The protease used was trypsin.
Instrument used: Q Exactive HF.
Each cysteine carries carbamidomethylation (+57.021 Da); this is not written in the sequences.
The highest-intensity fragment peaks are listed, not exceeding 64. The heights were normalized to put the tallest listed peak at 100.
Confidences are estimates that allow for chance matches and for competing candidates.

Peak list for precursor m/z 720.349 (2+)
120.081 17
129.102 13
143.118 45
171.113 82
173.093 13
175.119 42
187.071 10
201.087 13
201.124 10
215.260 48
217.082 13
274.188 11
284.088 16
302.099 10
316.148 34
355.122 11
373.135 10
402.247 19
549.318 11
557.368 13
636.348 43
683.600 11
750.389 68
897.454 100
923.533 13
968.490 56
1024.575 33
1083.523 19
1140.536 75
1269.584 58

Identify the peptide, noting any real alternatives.
VAEGDAFNSFQVR, 0.99

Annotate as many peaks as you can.
imm(F) 120.081, a2 143.118, b2 171.113, AE-CO internal 173.093, y1 175.119, EG internal 187.071, AE internal 201.087, y2 274.188, EGD-H2O internal 284.088, EGD internal 302.099, AEGD internal 373.135, y3 402.247, y4 549.318, y5 636.348, y6 750.389, y7 897.454, y8 968.490, y9 1083.523, y10 1140.536, y11 1269.584

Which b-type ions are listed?
b2.

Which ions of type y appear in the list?
y1, y2, y3, y4, y5, y6, y7, y8, y9, y10 and y11.

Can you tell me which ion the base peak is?
The ion observed at m/z 897.454 is y7. It represents the last 7 residues (FNSFQVR), charge 1+.